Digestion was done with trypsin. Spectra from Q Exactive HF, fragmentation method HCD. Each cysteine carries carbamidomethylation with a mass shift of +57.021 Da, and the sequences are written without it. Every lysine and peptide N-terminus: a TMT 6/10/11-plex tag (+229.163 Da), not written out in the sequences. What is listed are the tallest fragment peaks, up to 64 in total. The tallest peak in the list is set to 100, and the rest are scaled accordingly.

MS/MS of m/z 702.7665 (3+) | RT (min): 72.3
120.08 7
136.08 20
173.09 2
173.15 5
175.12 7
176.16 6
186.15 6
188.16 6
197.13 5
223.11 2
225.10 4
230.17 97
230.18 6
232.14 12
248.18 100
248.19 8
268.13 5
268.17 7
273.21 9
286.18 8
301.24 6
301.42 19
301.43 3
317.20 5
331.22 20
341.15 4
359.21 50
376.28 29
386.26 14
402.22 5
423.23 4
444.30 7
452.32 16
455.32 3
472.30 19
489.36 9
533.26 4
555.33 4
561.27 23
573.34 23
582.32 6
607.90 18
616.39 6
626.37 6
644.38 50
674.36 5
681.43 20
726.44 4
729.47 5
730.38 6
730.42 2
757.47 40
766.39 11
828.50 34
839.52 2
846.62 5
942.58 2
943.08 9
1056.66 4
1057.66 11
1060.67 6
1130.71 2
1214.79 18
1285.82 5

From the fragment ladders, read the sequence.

The precursor's neutral mass is 2105.278 Da, given m/z 702.7665 and charge 3+.

Here is the y series, read from the C-terminus and starting from water plus a proton (19.018):
y1 376.28: +357.26 = K(+229.16)
y2 489.36: +113.08 = L/I
y3 846.62: +357.26 = K(+229.16)
MH+ - last y ion: 1259.66 = a gap, not read here

b ions in order from the N-terminus, measured from a proton (1.007):
b1 359.21: +358.20 = E with the terminal +229.16
b2 472.30: +113.09 = L/I
b3 573.34: +101.04 = T
b4 644.38: +71.04 = A
b5 757.47: +113.09 = L/I
b6 828.50: +71.03 = A

Across the two ladders, b 828.50 to the complement of y 846.62: 432.17 = a gap, not read here

Putting the steps together: ELTALA[432.17]KLK. This is not a full sequence. Mass does not tell L from I, so L stands for either.

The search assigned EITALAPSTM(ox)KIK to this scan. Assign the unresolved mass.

PSTM(ox) accounts for the 432.17 gap (calc. 432.168).
Calculated mass 2105.274 Da; observed 2105.278 Da.

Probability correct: 0.99
Fragment matches:
tag ion	230.17
int(ITA-H2O)	268.17
int(ITA)	286.18
a1	331.22
b1	359.21
y1	376.28
a2	444.30
b2	472.30
y2	489.36
b3-H2O	555.33
b3	573.34
a4	616.39
b4-H2O	626.37
b4	644.38
precursor-CH4SO^3	681.43
a5	729.47
b5	757.47
b6	828.50
y3	846.62
y7-CH4SO	1214.79
y8-CH4SO	1285.82